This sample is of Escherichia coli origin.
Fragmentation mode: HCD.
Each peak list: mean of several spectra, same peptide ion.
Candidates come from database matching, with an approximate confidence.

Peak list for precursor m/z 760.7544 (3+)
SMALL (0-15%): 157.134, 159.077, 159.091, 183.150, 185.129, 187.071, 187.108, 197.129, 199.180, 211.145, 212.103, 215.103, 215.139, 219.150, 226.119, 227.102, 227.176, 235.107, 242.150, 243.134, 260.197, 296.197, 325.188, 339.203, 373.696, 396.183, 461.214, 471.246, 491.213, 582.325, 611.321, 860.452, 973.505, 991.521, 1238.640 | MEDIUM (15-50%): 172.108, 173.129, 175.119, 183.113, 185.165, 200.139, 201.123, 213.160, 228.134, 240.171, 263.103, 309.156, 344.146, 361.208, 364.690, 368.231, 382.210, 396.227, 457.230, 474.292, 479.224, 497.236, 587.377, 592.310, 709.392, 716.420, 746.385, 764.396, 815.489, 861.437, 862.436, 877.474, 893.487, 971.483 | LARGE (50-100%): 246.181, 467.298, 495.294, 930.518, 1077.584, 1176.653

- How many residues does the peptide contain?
  It contains 22 residues.

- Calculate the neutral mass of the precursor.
  Computed: 2279.241 Da. Method: (m/z − 1.00728) × 3.

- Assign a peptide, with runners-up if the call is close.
  1. AGVPGIPPNSTLVFDVELLDVK (near certain, 99%)

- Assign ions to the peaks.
  1077.584 y9 | 495.294 b6 | 246.181 y2 | 930.518 y8 | 467.298 a6 | 1176.653 y10 | 893.487 y16²⁺ | 361.208 y3 | 815.489 y7 | 716.420 y6 | 228.134 b3 | 474.292 y4 | 587.377 y5 | 263.103 internal FD | 185.165 internal LV-CO | 382.210 b5 | 200.139 a3 | 457.230 internal DVEL | 344.146 internal DVE | 309.156 internal PPN | 497.236 internal PPNST | 213.160 internal LV | 491.213 internal FDVE | 991.521 b11 | 215.139 internal TL | 187.108 internal DV-CO | 325.188 b4 | 471.246 internal ELLD | 183.150 internal IP-CO | 199.180 internal LL-CO | 973.505 b11-H2O | 243.134 internal EL | 211.145 internal IP | 197.129 internal VP | 212.103 internal PN | 396.183 internal PPNS | 227.176 internal LL | 215.103 internal DV | 235.107 internal FD-CO